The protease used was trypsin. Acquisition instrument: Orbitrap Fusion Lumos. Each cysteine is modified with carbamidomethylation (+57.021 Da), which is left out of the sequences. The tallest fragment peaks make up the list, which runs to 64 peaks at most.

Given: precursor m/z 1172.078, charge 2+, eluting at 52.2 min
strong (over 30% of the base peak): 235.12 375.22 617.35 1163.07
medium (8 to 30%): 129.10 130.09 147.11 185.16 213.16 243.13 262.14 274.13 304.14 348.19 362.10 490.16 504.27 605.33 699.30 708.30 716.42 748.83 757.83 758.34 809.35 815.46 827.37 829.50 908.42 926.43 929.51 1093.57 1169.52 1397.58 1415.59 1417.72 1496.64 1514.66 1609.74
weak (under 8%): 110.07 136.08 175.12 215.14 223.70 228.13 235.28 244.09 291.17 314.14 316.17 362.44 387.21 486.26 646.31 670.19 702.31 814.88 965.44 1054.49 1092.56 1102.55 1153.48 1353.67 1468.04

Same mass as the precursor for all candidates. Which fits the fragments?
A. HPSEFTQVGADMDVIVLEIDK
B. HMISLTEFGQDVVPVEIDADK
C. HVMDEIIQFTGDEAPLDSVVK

Candidate A. b and y ions matched to peaks: 17 for A, 2 for B and 2 for C.

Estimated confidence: secure, 99%
Identified fragments:
* 147.11 = y1 +K
* 262.14 = y2 +D
* 375.22 = y3 +I
* 504.27 = y4 +E
* 617.35 = y5 +L
* 716.42 = y6 +V
* 829.50 = y7 +I
* 1417.72 = y13
* 235.12 = b2 +HP
* 827.37 = b7
* 926.43 = b8 +V
* 1054.49 = b10 +GA
* 1169.52 = b11 +D
* 1415.59 = b13 +MD
* 708.30 = b13^2
* 1514.66 = b14 +V
* 757.83 = b14^2
* 129.10 = y1-H2O
* 130.09 = y1-NH3
* 486.26 = y4-H2O
* 304.14 = b3-H2O
* 809.35 = b7-H2O
* 908.42 = b8-H2O
* 965.44 = b9-H2O
* 1397.58 = b13-H2O
* 699.30 = b13-H2O^2
* 1496.64 = b14-H2O
* 748.83 = b14-H2O^2
* 1609.74 = b15-H2O
* 1163.07 = precursor-H2O^2
* 185.16 = internal VI-CO
* 213.16 = internal VI
* 215.14 = internal LE-CO
* 228.13 = internal QV
* 243.13 = internal LE
* 244.09 = internal GAD
* 314.14 = internal PSE
* 362.10 = internal DMD
* 110.07 = imm. H
* 758.34 = b14^2 M+1